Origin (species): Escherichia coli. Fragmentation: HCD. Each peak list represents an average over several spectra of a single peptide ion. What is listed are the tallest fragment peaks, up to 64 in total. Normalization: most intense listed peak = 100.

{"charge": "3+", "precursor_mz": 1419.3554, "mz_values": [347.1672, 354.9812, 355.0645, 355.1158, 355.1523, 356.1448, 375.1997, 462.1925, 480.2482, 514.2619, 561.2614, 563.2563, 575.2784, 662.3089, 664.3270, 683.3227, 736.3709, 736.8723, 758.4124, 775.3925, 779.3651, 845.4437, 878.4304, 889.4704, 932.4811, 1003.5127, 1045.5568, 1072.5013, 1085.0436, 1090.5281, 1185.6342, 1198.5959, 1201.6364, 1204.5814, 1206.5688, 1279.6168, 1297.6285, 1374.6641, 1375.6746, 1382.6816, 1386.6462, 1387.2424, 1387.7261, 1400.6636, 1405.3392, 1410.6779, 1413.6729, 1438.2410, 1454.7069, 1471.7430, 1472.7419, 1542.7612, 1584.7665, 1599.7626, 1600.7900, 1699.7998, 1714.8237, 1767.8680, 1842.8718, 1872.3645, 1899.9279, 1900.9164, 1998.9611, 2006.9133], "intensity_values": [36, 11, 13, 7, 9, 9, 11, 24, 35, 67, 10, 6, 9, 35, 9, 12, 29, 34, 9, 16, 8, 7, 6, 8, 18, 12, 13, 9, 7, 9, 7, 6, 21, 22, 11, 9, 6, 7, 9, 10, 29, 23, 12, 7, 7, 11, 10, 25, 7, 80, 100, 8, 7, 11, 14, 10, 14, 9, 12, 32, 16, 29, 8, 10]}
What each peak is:
mz,ion
347.1672,y3
356.1448,internal PEE
375.1997,internal LNF
462.1925,y4
561.2614,y5
662.3089,y6
736.3709,y14 2+
736.8723,y14 2+ 13C
775.3925,y7
1003.5127,y9
1072.5013,b20 2+
1090.5281,y10
1198.5959,b23-NH3 2+
1204.5814,y11
1374.6641,y13
1375.6746,y13 13C
1413.6729,precursor-NH3 3+
1454.7069,y14-NH3
1471.7430,y14
1472.7419,y14 13C
1542.7612,y15
1599.7626,y16
1600.7900,y16 13C
1714.8237,y17
1767.8680,b16
1899.9279,y37-NH3 2+
1900.9164,y19
Top hit: DN[Deamidated]LPEELNFKPVADAIFN[Deamidated]GGLVGEN[Deamidated]GAPGINSDIITVDGDR - 50% / DNLPEELN[Deamidated]FKPVADAIFN[Deamidated]GGLVGEN[Deamidated]GAPGINSDIITVDGDR - 35% / other - 15%
The fragments leave the site open.